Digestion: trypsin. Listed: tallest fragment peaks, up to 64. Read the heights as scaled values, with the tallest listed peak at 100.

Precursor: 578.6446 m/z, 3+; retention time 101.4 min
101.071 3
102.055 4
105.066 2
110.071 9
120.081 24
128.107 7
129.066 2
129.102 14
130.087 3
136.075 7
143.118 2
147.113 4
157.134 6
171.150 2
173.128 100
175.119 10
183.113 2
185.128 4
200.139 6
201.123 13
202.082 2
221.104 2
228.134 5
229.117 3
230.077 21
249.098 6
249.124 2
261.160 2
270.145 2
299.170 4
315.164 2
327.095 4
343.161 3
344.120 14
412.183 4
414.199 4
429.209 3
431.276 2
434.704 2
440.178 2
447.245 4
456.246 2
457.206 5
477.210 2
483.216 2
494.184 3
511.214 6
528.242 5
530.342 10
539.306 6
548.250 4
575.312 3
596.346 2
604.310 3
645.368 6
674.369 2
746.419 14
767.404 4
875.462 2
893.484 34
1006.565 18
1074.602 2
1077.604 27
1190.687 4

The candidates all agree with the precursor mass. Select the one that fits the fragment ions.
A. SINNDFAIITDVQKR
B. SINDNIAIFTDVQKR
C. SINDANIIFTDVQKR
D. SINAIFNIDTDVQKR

It is B, SINDNIAIFTDVQKR. Matched b and y ions by option: 10 for A, 14 for B, 11 for C and 8 for D.

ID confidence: confident
Explained peaks:
y1	175.119
y3	431.276
y4	530.342
y5	645.368
y6	746.419
y7	893.484
y7²⁺	447.245
y8	1006.565
y9	1077.604
y9²⁺	539.306
y10	1190.687
y13²⁺	767.404
b2	201.123
b3	315.164
b2-H2O	183.113
b4-H2O	412.183
a2	173.128
int. IA-CO	157.134
int. IA	185.128
int. IN-CO	200.139
int. ND-CO	202.082
int. IN	228.134
int. ND	230.077
int. FT	249.124
int. IF	261.160
int. NIA	299.170
int. IND	343.161
int. NDN	344.120
int. DNIA	414.199
int. INDN	457.206
imm(Q)	101.071
imm(F)	120.081